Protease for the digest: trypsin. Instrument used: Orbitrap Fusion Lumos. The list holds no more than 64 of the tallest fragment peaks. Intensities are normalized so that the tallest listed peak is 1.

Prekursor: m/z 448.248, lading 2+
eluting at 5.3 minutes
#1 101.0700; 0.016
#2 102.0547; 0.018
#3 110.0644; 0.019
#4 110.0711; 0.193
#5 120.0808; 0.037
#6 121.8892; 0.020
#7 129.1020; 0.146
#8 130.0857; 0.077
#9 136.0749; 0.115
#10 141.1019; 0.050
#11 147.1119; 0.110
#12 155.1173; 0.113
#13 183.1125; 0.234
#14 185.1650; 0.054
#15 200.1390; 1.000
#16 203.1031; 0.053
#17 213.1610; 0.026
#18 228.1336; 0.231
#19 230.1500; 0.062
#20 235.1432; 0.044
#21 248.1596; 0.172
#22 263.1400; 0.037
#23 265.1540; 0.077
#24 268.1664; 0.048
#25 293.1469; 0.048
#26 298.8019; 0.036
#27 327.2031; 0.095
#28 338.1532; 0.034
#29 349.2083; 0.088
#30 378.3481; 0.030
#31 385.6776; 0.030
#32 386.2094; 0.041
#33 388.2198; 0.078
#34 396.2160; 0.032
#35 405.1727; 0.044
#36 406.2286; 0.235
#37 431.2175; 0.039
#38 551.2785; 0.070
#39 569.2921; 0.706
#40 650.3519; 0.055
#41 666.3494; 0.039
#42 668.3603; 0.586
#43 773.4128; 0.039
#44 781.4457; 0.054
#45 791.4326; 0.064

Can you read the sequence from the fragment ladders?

The precursor's neutral mass is 894.481 Da, given m/z 448.248 and charge 2+.

Starting from water plus a proton (19.018), the y series reads from the C-terminus:
y1 147.1119: +128.0941 = K
y2 248.1596: +101.0477 = T
y3 349.2083: +101.0487 = T
y4 406.2286: +57.0203 = G
y5 569.2921: +163.0635 = Y
y6 668.3603: +99.0682 = V
y7 781.4457: +113.0854 = L/I
End of the y ladder to MH+: 114.04 = N

b series, N-terminal end first, starting from the mass of a proton (1.007):
b2 228.1336: +227.1263 = maybe A + R, or L/I + N, or Q + V; order not shown
b3 327.2031: +99.0695 = V

NLVYGTTK, calculated mass 894.481 Da, is the peptide that was matched. The masses do not tell L from I, so that choice is not read from the ladders.

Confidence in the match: confident, 99%
Fragment assignments:
147.1119 y_1
248.1596 y_2
349.2083 y_3
406.2286 y_4
569.2921 y_5
668.3603 y_6
781.4457 y_7
228.1336 b_2
327.2031 b_3
129.1020 y_1-H2O
130.0857 y_1-NH3
230.1500 y_2-H2O
388.2198 y_4-H2O
551.2785 y_5-H2O
650.3519 y_6-H2O
200.1390 a_2
185.1650 internal LV-CO
203.1031 internal TT
213.1610 internal LV
235.1432 internal VY-CO
263.1400 internal VY
136.0749 Y immonium